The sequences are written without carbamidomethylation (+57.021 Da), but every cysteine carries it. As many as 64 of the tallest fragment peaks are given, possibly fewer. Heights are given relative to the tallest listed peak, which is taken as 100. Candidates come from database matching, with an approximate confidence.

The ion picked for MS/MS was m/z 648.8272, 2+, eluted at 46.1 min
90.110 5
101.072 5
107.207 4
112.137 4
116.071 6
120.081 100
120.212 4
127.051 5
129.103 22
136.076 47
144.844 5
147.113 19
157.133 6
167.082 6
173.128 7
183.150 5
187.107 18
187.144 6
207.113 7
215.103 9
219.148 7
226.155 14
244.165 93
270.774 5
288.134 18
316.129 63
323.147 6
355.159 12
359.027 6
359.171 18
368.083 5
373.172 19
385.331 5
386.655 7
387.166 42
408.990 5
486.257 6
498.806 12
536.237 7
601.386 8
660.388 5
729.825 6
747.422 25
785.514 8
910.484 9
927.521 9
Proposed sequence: [-17.0265]-QGFAYSTTTIPK
Certainty: 0.99
Also possible: none close
Molecular formula: C60H89N13O19
Theoretical neutral mass: 1295.6398 Da
Explained intensity: 68%
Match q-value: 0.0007
Assignments: 147.113 is y1 | 244.165 is y2 | 660.388 is y6 | 747.422 is y7 | 910.484 is y8 | 316.129 is b3 | 387.166 is b4 | 129.103 is y1-H2O | 226.155 is y2-H2O | 288.134 is a3 | 359.171 is a4 | 101.072 is Imm-Q | 120.081 is Imm-F | 136.076 is Imm-Y

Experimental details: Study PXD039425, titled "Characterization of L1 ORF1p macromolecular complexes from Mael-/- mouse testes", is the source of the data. Sample from Mus musculus. Experimental condition: strain: C57BL/6; material: testis extract; genotype: Mael knockout; time: 3 months of age; treatment: anti-ORF1p immunoprecipitation; extract: 300 mM KCl wash; rnase treatment: none. Proteins were proteolysed with trypsin. Acquisition details: instrument Q Exactive, fragmentation HCD.